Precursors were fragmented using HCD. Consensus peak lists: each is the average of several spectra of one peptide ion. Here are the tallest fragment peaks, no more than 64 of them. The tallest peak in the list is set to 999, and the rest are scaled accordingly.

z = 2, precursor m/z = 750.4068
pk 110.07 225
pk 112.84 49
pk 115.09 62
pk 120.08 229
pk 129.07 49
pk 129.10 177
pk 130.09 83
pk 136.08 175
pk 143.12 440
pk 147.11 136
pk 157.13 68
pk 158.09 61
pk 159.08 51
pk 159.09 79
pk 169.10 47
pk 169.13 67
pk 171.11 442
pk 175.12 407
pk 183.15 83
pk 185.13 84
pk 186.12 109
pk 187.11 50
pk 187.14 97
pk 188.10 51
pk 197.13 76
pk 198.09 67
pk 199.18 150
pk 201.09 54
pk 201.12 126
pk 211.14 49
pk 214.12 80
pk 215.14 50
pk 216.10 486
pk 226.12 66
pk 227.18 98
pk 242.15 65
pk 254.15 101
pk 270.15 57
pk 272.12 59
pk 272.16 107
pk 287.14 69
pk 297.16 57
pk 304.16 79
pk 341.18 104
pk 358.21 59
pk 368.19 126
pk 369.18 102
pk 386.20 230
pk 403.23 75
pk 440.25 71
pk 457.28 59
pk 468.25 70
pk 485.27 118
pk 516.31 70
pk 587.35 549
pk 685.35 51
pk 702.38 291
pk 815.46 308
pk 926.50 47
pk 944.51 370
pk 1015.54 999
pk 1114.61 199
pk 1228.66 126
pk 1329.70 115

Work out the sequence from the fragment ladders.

The precursor sits at m/z 750.4068 with charge 2+, so the neutral mass is 1498.799 Da.

Start at 19.018 (water plus a proton) and follow the y series from the C-terminus:
y1 175.12: +156.10 = R
y2 304.16: +129.04 = E
y3 403.23: +99.07 = V
y4 516.31: +113.08 = L/I
y5 587.35: +71.04 = A
y6 702.38: +115.03 = a gap consistent with D
y7 815.46: +113.08 = L/I
y8 944.51: +129.05 = E
y9 1015.54: +71.03 = A
y10 1114.61: +99.07 = V
y11 1228.66: +114.05 = N
y12 1329.70: +101.04 = T
Mass difference, last y ion to MH+: 170.11 = a gap, perhaps A + V, or G + L/I

b-ion series, N-terminus onward, starting at 1.007 (a proton):
b2 171.11: +170.10 = a gap, perhaps A + V, or G + L/I
b3 272.16: +101.05 = T
b4 386.20: +114.04 = N
b5 485.27: +99.07 = V
b7 685.35: +200.08 = a gap, perhaps A + E, or C + P

The steps fix {170.10}TNVAEL{115.03}ALVER, where a mass stands for residues that they leave open. Mass does not tell L from I, so L stands for either.

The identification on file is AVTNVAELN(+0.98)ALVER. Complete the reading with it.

- AV: calculated 170.106, observed 170.10
- N(+0.98): calculated 115.027, observed 115.03
The whole peptide comes to 1498.799 Da, against 1498.799 measured.

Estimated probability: 99%
Labelled peaks:
143.12  a_2+
157.13  internal-AL-CO
158.09  y_1-NH3+
171.11  b_2+
175.12  y_1+
185.13  internal-AL
186.12  internal-NV-CO
188.10  internal-TN-CO
198.09  internal-TN-H2O
201.09  internal-AE
201.12  internal-VT
214.12  internal-NV
216.10  internal-TN
254.15  b_3-H2O+
272.16  b_3+
287.14  y_2-NH3+
304.16  y_2+
358.21  a_4+
368.19  b_4-H2O+
369.18  b_4-NH3+
386.20  b_4+
403.23  y_3+
457.28  a_5+
468.25  b_5-NH3+
485.27  b_5+
516.31  y_4+
587.35  y_5+
685.35  b_7+
702.38  y_6+
815.46  y_7+
926.50  y_8-H2O+
944.51  y_8+
1015.54  y_9+
1114.61  y_10+
1228.66  y_11+
1329.70  y_12+